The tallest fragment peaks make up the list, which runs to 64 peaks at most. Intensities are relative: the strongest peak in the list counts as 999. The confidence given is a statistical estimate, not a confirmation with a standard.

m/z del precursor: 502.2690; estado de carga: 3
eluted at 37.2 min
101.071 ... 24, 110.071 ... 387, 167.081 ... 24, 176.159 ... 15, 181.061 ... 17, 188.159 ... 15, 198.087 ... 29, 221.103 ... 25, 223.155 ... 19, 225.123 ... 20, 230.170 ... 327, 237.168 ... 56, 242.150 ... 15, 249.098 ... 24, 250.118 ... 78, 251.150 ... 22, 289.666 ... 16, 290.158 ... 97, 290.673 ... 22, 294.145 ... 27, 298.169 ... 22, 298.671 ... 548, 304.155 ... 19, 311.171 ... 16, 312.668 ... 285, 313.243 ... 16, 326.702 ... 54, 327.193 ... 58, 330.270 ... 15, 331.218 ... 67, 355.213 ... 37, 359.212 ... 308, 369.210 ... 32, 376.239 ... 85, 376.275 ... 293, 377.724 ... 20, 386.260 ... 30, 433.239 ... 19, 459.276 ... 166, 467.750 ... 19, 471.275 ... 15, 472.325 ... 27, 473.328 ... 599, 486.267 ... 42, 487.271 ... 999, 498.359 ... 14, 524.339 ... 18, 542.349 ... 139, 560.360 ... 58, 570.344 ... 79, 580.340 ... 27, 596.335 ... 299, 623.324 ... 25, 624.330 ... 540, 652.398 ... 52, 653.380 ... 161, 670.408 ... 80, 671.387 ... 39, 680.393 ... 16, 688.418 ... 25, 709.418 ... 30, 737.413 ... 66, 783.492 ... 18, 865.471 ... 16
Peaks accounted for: 101.071 is immonium Q | 110.071 is immonium H | 223.155 is internal-HL-28 | 230.170 is tag ion | 237.168 is y2^2 | 242.150 is internal-LQ | 251.150 is internal-HL | 304.155 is b3-17^2 | 312.668 is b3^2 | 331.218 is a1 | 359.212 is b1 | 369.210 is b4^2 | 376.275 is y1 | 433.239 is b5^2 | 459.276 is a2 | 467.750 is b6-98^2 | 473.328 is y2 | 487.271 is b2 | 542.349 is y3-98 | 596.335 is a3 | 624.330 is b3 | 670.408 is y4-98 | 709.418 is a4 | 737.413 is b4 | 783.492 is y5-98 | 865.471 is b5
Possible sequences:
  (tmt)-EQHLQS(ph)PK(tmt): near certain
Mods: a TMT 6/10/11-plex tag on the N-terminus, phosphorylation on S6 and a TMT 6/10/11-plex tag on K8; Molecular formula: C57[13C]8H108N15[15N]2O21P; Backbone bonds with an ion: 7 of 7; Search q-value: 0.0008; Protein's organism: Homo sapiens; Neutral mass: 1503.785 Da; Stretches of unproven order: none

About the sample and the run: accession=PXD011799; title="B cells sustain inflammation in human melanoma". Sample species: Homo sapiens. Experimental condition: material: EBV-immortalized B cells (peripheral blood and tumor-associated); extract: TiO2 phosphopeptide enrichment; fraction: 9. Peptides were generated by digestion with trypsin. Recorded with HCD fragmentation (instrument: Orbitrap Fusion Lumos).